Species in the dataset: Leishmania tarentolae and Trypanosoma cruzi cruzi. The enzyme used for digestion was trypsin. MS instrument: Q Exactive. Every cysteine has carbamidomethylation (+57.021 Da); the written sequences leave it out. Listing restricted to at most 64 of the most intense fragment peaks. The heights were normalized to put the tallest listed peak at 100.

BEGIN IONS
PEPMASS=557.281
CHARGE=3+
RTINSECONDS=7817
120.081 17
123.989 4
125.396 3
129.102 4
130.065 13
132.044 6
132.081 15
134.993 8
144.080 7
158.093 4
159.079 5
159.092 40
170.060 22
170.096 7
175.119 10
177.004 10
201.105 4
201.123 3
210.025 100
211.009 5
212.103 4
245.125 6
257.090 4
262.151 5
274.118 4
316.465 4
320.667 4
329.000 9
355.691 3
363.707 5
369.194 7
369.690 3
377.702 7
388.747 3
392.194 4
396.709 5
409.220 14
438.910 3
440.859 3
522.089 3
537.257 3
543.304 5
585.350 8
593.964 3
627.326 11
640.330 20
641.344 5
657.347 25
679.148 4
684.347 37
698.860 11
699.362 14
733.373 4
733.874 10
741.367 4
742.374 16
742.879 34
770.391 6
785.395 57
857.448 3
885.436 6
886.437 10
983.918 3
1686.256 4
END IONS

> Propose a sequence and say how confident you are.
1. WSLRNPMTGAFFSR (prob. 99%)

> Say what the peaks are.
ion	m/z
y7	785.395
imm(W)	159.092
y6	684.347
b5	657.347
imm(F)	120.081
y13^2	742.374
y12^2 iso1	699.362
y3	409.220
y12^2	698.860
y5	627.326
y1	175.119
b6^2	377.702
b3-H2O	369.194
b7	885.436
y2-NH3	245.125
b4	543.304
y2	262.151
b2	274.118
y1-NH3	158.093
b5-NH3^2	320.667
y3-NH3	392.194
y13-H2O^2	733.373
internal NP	212.103
a7	857.448
internal SL	201.123

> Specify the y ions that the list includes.
y1, y2, y3, y5, y6, y7, y12 and y13.

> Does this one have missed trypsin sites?
Missed cleavage count: 1; located after R4.

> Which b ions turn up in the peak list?
b2, b4, b5, b6 and b7.

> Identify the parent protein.
TRUD domain-containing protein (C3747_172g73, A0A2V2W7W3, Trypanosoma cruzi), residues 12 to 25 (shared; other genes: 3).